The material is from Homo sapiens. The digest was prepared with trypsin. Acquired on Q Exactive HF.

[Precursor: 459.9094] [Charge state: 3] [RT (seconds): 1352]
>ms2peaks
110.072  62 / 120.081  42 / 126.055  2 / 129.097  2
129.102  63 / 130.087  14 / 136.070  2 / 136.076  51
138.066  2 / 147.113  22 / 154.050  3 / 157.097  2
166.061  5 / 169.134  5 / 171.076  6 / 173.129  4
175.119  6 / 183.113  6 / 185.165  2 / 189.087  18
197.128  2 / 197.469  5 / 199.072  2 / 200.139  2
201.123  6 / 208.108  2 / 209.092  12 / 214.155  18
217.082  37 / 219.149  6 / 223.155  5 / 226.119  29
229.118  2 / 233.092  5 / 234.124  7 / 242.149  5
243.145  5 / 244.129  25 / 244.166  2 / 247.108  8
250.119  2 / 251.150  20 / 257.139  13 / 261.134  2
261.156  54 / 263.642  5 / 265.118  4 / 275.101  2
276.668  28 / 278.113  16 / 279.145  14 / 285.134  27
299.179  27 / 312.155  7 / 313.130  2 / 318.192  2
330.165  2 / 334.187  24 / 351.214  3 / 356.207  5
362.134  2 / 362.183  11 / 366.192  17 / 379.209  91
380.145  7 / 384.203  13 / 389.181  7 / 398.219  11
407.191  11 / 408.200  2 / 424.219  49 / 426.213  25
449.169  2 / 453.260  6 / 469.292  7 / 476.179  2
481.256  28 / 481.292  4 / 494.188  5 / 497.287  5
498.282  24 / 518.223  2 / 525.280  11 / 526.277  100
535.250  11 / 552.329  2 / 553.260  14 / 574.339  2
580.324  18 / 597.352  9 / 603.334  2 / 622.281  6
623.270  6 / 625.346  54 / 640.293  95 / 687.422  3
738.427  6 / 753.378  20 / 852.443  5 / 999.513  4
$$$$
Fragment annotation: 147.113 -> y1, 261.156 -> y2, 424.219 -> y3, 553.260 -> y4, 640.293 -> y5, 753.378 -> y6, 852.443 -> y7, 999.513 -> y8, 242.149 -> b2, 379.209 -> b3, 526.277 -> b4, 263.642 -> b4++, 625.346 -> b5, 738.427 -> b6, 129.102 -> y1-H2O, 130.087 -> y1-NH3, 243.145 -> y2-H2O, 244.129 -> y2-NH3, 407.191 -> y3-NH3, 535.250 -> y4-H2O, 622.281 -> y5-H2O, 623.270 -> y5-NH3, 214.155 -> a2, 351.214 -> a3, 498.282 -> a4, 597.352 -> a5, 173.129 -> int. IS-CO, 183.113 -> int. IS-H2O, 189.087 -> int. SE-CO, 199.072 -> int. SE-H2O, 201.123 -> int. IS, 217.082 -> int. SE, 223.155 -> int. LH-CO, 250.119 -> int. YN-CO, 251.150 -> int. LH, 257.139 -> int. HF-CO, 278.113 -> int. YN, 285.134 -> int. HF, 312.155 -> int. ISE-H2O, 330.165 -> int. ISE, 362.134 -> int. SEY-H2O, 380.145 -> int. SEY, 384.203 -> int. HFV, 398.219 -> int. LHF, 494.188 -> int. SEYN, 497.287 -> int. LHFV, 110.072 -> H immonium, 120.081 -> F immonium, 136.076 -> Y immonium
Best hit: [Carbamidomethyl]-ALHFVISEYNK
Confidence: likely, 70%
Not ruled out: another sequence or form [long shot, 30%]